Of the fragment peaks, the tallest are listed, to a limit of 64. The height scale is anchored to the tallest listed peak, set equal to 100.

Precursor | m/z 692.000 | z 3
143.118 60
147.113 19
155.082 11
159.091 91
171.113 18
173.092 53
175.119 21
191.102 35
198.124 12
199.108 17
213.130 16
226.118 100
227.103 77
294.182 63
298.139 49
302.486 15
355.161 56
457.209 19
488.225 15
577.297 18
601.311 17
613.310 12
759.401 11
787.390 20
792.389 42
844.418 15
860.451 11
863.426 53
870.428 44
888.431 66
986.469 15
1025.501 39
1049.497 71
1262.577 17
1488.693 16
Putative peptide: RMAELWTHWASQGPEFK - 0.90
Mods: none | Theoretical neutral mass: 2072.9891 Da | Backbone bonds with an ion: 10 of 16 | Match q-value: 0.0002
Peak assignments: 147.113 is y1+, 155.082 is GP internal, 159.091 is imm(W), 199.108 is PE-CO internal, 227.103 is PE internal, 294.182 is y2+, 488.225 is b4+, 577.297 is y5+, 601.311 is b5+, 759.401 is a6+, 787.390 is b6+, 792.389 is y7+, 863.426 is y8+, 870.428 is b7-H2O+, 888.431 is b7+, 1025.501 is b8+, 1049.497 is y9+

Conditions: Biological source: Microbacterium sp. Sample details: strain: HG3. The proteins underwent trypsin digestion. Mass spectrometer used: Q Exactive HF.